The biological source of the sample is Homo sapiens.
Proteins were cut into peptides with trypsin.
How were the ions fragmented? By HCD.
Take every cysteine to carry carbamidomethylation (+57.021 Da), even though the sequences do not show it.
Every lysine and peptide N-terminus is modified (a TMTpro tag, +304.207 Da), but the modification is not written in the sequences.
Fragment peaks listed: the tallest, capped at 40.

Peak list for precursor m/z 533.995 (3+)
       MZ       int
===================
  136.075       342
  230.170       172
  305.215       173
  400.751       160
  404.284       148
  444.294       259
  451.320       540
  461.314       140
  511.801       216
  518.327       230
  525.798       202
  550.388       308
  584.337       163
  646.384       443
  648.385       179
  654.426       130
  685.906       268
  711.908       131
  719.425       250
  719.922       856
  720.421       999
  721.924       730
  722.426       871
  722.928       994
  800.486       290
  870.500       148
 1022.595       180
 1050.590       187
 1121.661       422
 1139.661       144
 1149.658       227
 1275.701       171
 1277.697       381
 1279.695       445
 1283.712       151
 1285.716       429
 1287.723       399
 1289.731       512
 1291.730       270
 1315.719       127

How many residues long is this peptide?
8 amino acid residues.

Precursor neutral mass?
M = (m/z − 1.00728) × 3 = 1598.963 Da.

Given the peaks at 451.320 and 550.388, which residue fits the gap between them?
Taking the difference yields 99.068, in agreement with valine (V), residue mass 99.068.

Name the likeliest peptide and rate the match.
RPLESYVK
ID confidence: confident, 99%

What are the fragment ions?
136.075,Imm-Y
305.215,intact tag
400.751,b4(2+)
451.320,y1
461.314,b1
525.798,b6(2+)
550.388,y2
654.426,b3-NH3
800.486,prec(2+)
870.500,b5-NH3
1022.595,a6
1050.590,b6
1121.661,y7-H2O
1139.661,y7
1149.658,b7

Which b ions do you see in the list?
b1, b4, b6 and b7.

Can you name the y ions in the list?
y1, y2 and y7.

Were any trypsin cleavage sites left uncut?
It has none.